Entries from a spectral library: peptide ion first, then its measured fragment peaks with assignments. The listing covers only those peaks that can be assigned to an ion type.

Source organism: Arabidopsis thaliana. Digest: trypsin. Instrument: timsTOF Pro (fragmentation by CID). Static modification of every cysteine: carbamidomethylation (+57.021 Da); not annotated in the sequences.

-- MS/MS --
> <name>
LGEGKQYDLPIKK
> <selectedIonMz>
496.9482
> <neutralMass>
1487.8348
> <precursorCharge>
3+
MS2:
275.208 ... 136 <y2>
438.770 ... 165 <y7^2>
446.219 ... 363 <b8^2>
485.349 ... 646 <y4>
595.361 ... 421 <y10^2>
598.436 ... 432 <y5>
679.872 ... 69 <y12-17^2>
876.527 ... 59 <y7>
891.422 ... 686 <b8>
987.578 ... 93 <y8-17>
1004.521 ... 304 <b9>
1375.781 ... 1000 <y12>
Match confidence: 0.90

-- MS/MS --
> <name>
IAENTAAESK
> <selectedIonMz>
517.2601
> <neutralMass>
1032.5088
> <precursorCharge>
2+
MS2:
363.193 ... 603 <y3>
434.231 ... 399 <y4>
452.217 ... 110 <y9-17^2>
487.256 ... 88 <y5-18>
505.264 ... 370 <y5>
582.288 ... 100 <b6-18>
606.321 ... 455 <y6>
703.347 ... 70 <y7-17>
720.357 ... 629 <y7>
849.407 ... 815 <y8>
920.452 ... 1000 <y9>
Match confidence: 0.99